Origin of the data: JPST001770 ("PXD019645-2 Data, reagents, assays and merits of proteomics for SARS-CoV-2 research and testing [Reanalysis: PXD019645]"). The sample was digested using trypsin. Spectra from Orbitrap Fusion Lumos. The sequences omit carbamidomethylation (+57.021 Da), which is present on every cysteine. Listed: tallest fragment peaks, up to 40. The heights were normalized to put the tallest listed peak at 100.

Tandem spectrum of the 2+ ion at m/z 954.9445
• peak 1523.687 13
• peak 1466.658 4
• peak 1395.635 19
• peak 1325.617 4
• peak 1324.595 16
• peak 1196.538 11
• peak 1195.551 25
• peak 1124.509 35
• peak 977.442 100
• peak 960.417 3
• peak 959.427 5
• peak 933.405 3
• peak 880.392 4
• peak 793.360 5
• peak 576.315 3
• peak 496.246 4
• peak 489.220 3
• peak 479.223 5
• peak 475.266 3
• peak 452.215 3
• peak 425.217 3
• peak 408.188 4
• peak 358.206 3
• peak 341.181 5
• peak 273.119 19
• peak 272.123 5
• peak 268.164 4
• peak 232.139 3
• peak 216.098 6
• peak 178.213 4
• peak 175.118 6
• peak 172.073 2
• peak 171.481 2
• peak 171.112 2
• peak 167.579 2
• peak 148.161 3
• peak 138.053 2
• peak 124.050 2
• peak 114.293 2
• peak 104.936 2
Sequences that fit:
- TNGLGAAEAFPSGCTATAGR, probability 99%
Modified residues: only the fixed ones; Molecular formula: C78H125N25O29S; Precursor mass error: -2.7 ppm; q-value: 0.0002; Measured neutral mass: 1907.874 Da
Identified fragments: 171.112 int(GL); 172.073 int(NG); 175.118 y1; 216.098 b2; 232.139 y2; 272.123 int(AAE); 273.119 b3; 425.217 b5-H2O; 475.266 y5; 489.220 y10²⁺; 496.246 b6-H2O; 576.315 y6; 793.360 y8; 880.392 y9; 959.427 y10-H2O; 960.417 y10-NH3; 977.442 y10; 1124.509 y11; 1195.551 y12; 1324.595 y13; 1395.635 y14; 1466.658 y15; 1523.687 y16